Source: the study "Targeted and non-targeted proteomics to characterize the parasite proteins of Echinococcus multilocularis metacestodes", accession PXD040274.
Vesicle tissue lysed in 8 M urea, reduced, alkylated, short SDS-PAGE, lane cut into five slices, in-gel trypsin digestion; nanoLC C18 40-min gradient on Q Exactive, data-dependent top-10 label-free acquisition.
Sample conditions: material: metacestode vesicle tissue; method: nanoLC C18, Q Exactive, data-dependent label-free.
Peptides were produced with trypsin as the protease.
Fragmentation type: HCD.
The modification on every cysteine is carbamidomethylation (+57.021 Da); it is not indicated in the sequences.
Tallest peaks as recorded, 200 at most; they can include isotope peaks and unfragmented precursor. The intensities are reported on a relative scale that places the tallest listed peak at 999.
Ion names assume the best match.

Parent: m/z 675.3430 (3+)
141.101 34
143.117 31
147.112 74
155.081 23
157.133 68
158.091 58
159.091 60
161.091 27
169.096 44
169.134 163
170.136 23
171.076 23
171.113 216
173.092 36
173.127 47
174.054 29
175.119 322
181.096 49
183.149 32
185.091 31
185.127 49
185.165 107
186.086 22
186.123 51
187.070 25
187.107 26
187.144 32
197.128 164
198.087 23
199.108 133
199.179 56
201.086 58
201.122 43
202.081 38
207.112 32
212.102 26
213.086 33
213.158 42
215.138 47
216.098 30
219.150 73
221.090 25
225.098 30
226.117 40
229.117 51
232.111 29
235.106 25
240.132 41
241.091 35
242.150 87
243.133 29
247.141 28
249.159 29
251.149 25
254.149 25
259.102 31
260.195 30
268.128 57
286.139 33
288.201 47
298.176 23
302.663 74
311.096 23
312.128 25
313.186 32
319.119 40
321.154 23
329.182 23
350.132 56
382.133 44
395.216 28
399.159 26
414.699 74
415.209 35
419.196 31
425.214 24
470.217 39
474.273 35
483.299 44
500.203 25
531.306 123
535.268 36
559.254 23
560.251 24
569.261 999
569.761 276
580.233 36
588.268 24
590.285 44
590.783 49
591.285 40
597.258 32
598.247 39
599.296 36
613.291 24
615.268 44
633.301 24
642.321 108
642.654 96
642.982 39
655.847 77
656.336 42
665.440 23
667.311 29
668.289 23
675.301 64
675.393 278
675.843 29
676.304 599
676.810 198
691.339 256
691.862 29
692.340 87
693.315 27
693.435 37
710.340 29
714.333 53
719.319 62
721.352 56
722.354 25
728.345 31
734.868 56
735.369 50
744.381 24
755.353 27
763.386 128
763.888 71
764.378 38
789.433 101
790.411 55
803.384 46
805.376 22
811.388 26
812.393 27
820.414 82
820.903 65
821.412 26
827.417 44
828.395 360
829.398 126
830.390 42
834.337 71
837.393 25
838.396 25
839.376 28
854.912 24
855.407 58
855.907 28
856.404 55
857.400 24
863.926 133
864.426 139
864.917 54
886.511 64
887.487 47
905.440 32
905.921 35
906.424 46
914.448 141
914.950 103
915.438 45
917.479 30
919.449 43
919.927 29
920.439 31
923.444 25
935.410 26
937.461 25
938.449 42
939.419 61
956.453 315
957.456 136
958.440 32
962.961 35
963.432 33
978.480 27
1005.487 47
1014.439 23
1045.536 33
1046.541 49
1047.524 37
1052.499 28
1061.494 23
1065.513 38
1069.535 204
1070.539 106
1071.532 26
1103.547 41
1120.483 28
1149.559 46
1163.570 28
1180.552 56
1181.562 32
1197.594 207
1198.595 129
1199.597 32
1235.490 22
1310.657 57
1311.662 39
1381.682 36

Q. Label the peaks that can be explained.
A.
175.119: y1
288.201: y2
474.273: y3
531.306: y4
691.339: y5
828.395: y6
414.699: y6 2+
956.453: y7
1069.535: y8
535.268: y8 2+
1197.594: y9
599.296: y9 2+
1310.657: y10
655.847: y10 2+
734.868: y12 2+
763.386: y13 2+
820.414: y14 2+
863.926: y15 2+
914.448: y16 2+
962.961: y17 2+
642.321: y17 3+
197.128: b2
298.176: b3
714.333: b8
827.417: b9
158.091: y1-NH3
939.419: y7-NH3
470.217: y7-NH3 2+
1052.499: y8-NH3
1180.552: y9-NH3
590.783: y9-NH3 2+
811.388: y14-H2O 2+
854.912: y15-H2O 2+
855.407: y15-NH3 2+
905.440: y16-H2O 2+
905.921: y16-NH3 2+
937.461: b10-H2O
938.449: b10-NH3
169.134: a2
157.133: internal AI-CO
171.113: internal PT-CO
181.096: internal PT-H2O
185.127: internal AI
198.087: internal GSA-H2O
199.108: internal PT
202.081: internal SN
216.098: internal GSA
241.091: internal SNG-H2O
242.150: internal IQ
259.102: internal SNG
268.128: internal PTS-H2O
286.139: internal PTS
313.186: internal AIQ
329.182: internal GSAI
159.091: Imm-W
170.136: a2 iso1
591.285: y9-NH3 2+ iso1
642.654: y17 3+ iso1
692.340: y5 iso1
735.369: y12 2+ iso1
763.888: y13 2+ iso1
829.398: y6 iso1
855.907: y15-NH3 2+ iso1
856.404: y15-NH3 2+ iso2
864.426: y15 2+ iso1
906.424: y16-NH3 2+ iso1
914.950: y16 2+ iso1
957.456: y7 iso1
1070.539: y8 iso1
1181.562: y9-NH3 iso1
1198.595: y9 iso1
1199.597: y9 iso2
1311.662: y10 iso1

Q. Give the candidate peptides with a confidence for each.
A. VPTSNGSAIQIQHCGWLR (0.99)